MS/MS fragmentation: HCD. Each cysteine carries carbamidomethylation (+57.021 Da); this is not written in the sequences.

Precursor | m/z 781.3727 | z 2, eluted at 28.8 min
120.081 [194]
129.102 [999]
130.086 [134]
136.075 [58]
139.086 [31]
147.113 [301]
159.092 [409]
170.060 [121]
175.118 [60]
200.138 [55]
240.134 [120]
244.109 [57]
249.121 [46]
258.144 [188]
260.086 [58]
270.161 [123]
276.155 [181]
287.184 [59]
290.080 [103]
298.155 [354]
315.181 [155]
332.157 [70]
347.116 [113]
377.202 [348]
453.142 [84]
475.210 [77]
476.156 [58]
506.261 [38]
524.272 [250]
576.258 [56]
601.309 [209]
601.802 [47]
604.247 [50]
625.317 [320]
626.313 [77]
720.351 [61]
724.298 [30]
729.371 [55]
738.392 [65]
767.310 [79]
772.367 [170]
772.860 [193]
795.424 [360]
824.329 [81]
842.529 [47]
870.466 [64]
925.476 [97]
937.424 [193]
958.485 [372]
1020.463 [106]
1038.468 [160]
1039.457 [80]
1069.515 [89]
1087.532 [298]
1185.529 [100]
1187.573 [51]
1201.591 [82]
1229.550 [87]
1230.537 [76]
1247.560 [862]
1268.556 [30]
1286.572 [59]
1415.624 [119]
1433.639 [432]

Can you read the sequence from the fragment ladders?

At charge 2+, a precursor m/z of 781.3727 gives a neutral mass of 1560.731 Da.

Stepping through the y ions from the C-terminus, beginning from water plus a proton (19.018):
y1 147.113: +128.095 = K
y2 276.155: +129.042 = E
y3 377.202: +101.047 = T
y4 524.272: +147.070 = F
y5 625.317: +101.045 = T
y6 738.392: +113.075 = L/I
y7 795.424: +57.032 = G
y8 958.485: +163.061 = Y
y9 1087.532: +129.047 = E
y10 1247.560: +160.028 = C(+57.02)
y11 1433.639: +186.079 = W
From the last y ion up to MH+: 128.10 = K

Start at 1.007 (a proton) and follow the b series from the N-terminus:
b2 315.181: +314.174 = a mass that would fit K + W
b3 475.210: +160.029 = C(+57.02)
b4 604.247: +129.037 = E
b5 767.310: +163.063 = Y
b6 824.329: +57.019 = G
b7 937.424: +113.095 = L/I
b8 1038.468: +101.044 = T
b9 1185.529: +147.061 = F
b10 1286.572: +101.043 = T
b11 1415.624: +129.052 = E
From the final b ion to the whole peptide (MH+ minus water): 128.10 = K

The matched peptide reads KWCEYGLTFTEK and has a calculated mass of 1560.728 Da. The masses do not tell L from I, so that choice is not read from the ladders.

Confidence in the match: secure, 99%
Annotation:
m/z 147.11: y1
m/z 276.16: y2
m/z 377.20: y3
m/z 524.27: y4
m/z 625.32: y5
m/z 738.39: y6
m/z 795.42: y7
m/z 958.49: y8
m/z 1087.53: y9
m/z 1247.56: y10
m/z 1433.64: y11
m/z 315.18: b2
m/z 475.21: b3
m/z 604.25: b4
m/z 767.31: b5
m/z 824.33: b6
m/z 937.42: b7
m/z 1038.47: b8
m/z 1185.53: b9
m/z 1286.57: b10
m/z 1415.62: b11
m/z 129.10: y1-H2O
m/z 130.09: y1-NH3
m/z 258.14: y2-H2O
m/z 506.26: y4-H2O
m/z 1069.52: y9-H2O
m/z 1229.55: y10-H2O
m/z 1230.54: y10-NH3
m/z 298.16: b2-NH3
m/z 1020.46: b8-H2O
m/z 1268.56: b10-H2O
m/z 287.18: a2
m/z 576.26: a4
m/z 772.37: precursor-H2O++
m/z 772.86: precursor-NH3++
m/z 249.12: int TF
m/z 290.08: int CE
m/z 347.12: int WC
m/z 453.14: int CEY
m/z 476.16: int WCE
m/z 120.08: imm(F)
m/z 136.08: imm(Y)
m/z 159.09: imm(W)